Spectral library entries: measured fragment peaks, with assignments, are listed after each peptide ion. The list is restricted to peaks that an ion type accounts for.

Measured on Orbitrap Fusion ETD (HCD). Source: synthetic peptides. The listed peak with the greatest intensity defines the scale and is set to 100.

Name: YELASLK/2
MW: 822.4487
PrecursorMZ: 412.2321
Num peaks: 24
102.055 4 Imm-E
129.102 17 y1-H2O
130.086 8 y1-NH3
136.076 100 Imm-Y
147.113 15 y1
157.134 3 internal LA-CO
159.076 3 internal AS
185.128 4 internal LA
201.123 3 y4-NH3(2+)
242.187 1 y2-H2O
254.148 7 internal LAS-H2O
260.197 10 y2
265.118 53 a2
272.159 9 internal LAS
293.113 20 b2
347.229 16 y3
400.257 2 y4-H2O
401.206 3 internal ELAS
406.198 1 b3
418.265 17 y4
513.340 4 y5-H2O
531.349 51 y5
642.381 12 y6-H2O
660.392 32 y6
Confidence: firm, 99%

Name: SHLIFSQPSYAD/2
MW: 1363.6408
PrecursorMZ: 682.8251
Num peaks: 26
110.071 28 Imm-H
120.081 34 Imm-F
134.045 13 y1
136.076 100 Imm-Y
157.097 7 internal PS-CO
167.081 24 internal PS-H2O
185.092 18 internal PS
205.082 41 y2
207.112 19 internal FS-CO
225.099 34 b2
235.108 26 internal FS
330.143 20 internal PSY-H2O
338.182 65 b3
348.155 21 internal PSY
368.145 13 y3
398.211 13 b7-H2O(2+)
419.192 16 internal PSYA
451.266 58 b4
490.257 15 b9-H2O(2+)
552.229 65 y5
598.335 48 b5
667.356 16 b6-H2O
795.415 56 b7-H2O
813.426 81 b7
979.499 47 b9-H2O
997.510 15 b9
Confidence: firm, 99%

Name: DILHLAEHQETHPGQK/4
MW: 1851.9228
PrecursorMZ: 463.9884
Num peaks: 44
101.071 4 Imm-Q
110.071 51 Imm-H
129.102 12 y1-H2O
130.086 5 y1-NH3
147.113 8 y1
201.123 100 a2
215.126 35 y4(2+)
223.155 11 internal LH-CO
229.118 22 b2
251.150 30 internal LH
283.140 9 internal PGQ
332.193 12 y3
334.180 3 y6(2+)
354.509 4 y9(3+)
364.235 7 internal ILH
378.689 6 y13(4+)
378.940 6 y13(4+) isotope
406.960 9 y14(4+)
407.211 8 y14(4+) isotope
411.236 3 y4-H2O
412.220 3 y4-NH3
421.201 4 y11(3+)
429.245 49 y4
451.231 6 internal HLAE
453.725 7 y8-H2O(2+)
454.220 10 y8-NH3(2+)
458.897 10 y12(3+)
479.260 7 b4
504.583 48 y13(3+)
531.261 11 y9(2+)
542.278 28 y14(3+)
584.794 5 b10-H2O(2+)
592.349 5 b5
593.797 5 b10(2+)
595.775 4 y10(2+)
631.299 13 y11(2+)
635.312 5 b11-H2O(2+)
644.316 5 b11(2+)
663.381 3 b6
667.351 5 y6
687.841 25 y12(2+)
792.428 5 b7
796.395 6 y7
924.455 3 y8
Confidence: firm, 99%